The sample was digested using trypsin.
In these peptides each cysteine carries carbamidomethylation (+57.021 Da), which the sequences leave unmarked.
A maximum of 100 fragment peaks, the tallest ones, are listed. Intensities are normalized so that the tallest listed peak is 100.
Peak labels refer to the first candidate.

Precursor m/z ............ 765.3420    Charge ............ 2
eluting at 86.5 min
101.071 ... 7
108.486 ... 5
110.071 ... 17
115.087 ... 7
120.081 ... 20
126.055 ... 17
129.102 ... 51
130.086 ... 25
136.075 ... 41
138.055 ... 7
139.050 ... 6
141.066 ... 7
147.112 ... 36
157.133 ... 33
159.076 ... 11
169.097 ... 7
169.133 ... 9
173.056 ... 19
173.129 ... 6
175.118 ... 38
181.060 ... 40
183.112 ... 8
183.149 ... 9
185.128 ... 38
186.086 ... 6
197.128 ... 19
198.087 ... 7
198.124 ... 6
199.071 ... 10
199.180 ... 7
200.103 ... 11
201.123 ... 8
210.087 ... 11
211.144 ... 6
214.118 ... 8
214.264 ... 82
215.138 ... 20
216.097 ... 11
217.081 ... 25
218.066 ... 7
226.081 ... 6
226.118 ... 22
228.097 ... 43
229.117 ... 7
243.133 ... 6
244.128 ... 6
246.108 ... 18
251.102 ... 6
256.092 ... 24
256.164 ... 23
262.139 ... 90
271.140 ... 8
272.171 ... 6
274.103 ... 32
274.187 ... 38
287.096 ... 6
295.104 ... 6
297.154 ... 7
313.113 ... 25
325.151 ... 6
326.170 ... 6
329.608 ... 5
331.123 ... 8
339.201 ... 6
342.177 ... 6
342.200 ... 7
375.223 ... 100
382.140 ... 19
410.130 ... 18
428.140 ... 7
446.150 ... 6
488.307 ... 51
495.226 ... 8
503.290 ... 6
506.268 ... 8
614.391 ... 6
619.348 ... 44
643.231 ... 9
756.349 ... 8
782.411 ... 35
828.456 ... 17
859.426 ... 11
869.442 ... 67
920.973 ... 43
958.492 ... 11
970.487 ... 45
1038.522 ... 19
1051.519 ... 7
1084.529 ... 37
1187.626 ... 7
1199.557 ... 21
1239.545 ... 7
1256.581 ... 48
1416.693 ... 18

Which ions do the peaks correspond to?
147.112 (y1 +K), 262.139 (y2 +D), 375.223 (y3 +I), 488.307 (y4 +I), 619.348 (y5 +M), 782.411 (y6 +Y), 869.442 (y7 +S), 970.487 (y8 +T), 1084.529 (y9 +N), 1199.557 (y10 +D), 1256.581 (y11 +G), 173.056 (b2 +DG), 274.103 (b3 +T), 331.123 (b4 +G), 446.150 (b5 +D), 129.102 (y1-H2O), 130.086 (y1-NH3), 244.128 (y2-H2O), 1239.545 (y11-NH3), 256.092 (b3-H2O), 313.113 (b4-H2O), 428.140 (b5-H2O), 643.231 (b7-H2O), 246.108 (a3), 141.066 (int(GT-H2O)), 159.076 (int(GT)), 198.087 (int(NT-H2O)), 201.123 (int(ID-CO)), 216.097 (int(NT)), 229.117 (int(ID)), 251.102 (int(SY)), 287.096 (int(GDN)), 342.200 (int(IID)), 382.140 (int(SYM)), 495.226 (int(SYMI)), 136.075 (Y immonium)

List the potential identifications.
  DGTGDNTSYMIIDK [0.99]

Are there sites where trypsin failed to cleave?
None were missed.